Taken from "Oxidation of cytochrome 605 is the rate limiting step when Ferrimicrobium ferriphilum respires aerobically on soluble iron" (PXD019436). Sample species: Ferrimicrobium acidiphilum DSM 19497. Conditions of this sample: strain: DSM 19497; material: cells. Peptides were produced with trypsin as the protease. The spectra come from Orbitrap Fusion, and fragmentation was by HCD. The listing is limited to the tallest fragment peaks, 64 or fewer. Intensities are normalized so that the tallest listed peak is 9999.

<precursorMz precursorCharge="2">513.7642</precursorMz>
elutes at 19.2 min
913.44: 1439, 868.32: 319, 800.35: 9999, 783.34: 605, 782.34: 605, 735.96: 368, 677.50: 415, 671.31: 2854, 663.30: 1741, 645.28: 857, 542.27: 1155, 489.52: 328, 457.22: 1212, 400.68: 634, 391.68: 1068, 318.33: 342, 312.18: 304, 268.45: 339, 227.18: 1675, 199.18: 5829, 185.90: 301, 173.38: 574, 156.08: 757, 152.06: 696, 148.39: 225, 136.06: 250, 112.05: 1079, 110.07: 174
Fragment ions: immonium H (110.07), y1 (156.08), a2 (199.18), b2 (227.18), y2 (312.18), y6-H2O^2+ (391.68), y6^2+ (400.68), y7^2+ (457.22), y4 (542.27), y5 (671.31), y6-H2O (782.34), y6-H2O isotope (783.34), y6 (800.35), y7 (913.44)
Candidate: LIEETERH (prob. 0.99)
Chemical formula: C43H71N13O16; Precursor error: -0.3 ppm; Intensity explained: 78%; Bond coverage: 6 of 7; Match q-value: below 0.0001; Precursor neutral mass: 1025.514 Da; Order not fixed by the main ion series: T5-E6